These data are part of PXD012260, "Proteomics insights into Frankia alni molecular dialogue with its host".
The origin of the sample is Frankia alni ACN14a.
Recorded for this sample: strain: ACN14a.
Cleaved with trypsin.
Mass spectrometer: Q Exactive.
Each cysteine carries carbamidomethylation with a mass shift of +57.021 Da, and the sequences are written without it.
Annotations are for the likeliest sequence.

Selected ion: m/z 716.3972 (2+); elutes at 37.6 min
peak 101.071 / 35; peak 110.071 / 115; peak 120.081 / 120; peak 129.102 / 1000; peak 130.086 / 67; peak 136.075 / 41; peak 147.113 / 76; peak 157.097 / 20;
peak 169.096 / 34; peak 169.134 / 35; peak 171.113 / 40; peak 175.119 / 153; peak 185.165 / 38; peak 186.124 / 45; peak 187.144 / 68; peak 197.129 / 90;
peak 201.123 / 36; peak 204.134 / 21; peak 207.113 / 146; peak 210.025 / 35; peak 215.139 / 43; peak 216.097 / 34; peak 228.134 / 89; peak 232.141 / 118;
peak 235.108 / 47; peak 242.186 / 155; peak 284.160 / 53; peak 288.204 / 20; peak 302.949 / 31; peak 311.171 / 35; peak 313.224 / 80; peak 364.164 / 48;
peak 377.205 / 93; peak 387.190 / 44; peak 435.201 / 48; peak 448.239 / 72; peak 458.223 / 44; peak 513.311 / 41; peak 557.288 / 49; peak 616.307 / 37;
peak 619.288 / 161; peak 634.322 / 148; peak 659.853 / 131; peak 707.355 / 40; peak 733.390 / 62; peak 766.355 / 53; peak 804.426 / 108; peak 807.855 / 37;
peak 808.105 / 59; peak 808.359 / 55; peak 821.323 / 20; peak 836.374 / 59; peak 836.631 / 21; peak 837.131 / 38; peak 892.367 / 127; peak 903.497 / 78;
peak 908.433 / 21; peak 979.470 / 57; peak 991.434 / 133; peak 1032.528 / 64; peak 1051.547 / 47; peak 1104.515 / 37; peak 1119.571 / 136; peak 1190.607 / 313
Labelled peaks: 147.113 y1 | 377.205 y3 | 448.239 y4 | 634.322 y5 | 733.390 y6 | 804.426 y7 | 903.497 y8 | 1032.528 y9 | 1119.571 y10 | 1190.607 y11 | 659.853 y12++ | 242.186 b2 | 313.224 b3 | 129.102 y1-H2O | 130.086 y1-NH3 | 616.307 y5-H2O | 387.190 int ASEV
Hits:
- LKASEVAVWATEK - 0.99
Formula: C65H106N16O20; Calculated mass: 1430.7769 Da; Intensity explained: 49%; Cleavages seen: 11 of 12; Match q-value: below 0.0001; Source protein: Acyl-CoA dehydrogenase (FRAAL1585, Q0RQD5); Precursor neutral mass: 1430.780 Da; Residues the ladder does not order: T11-E12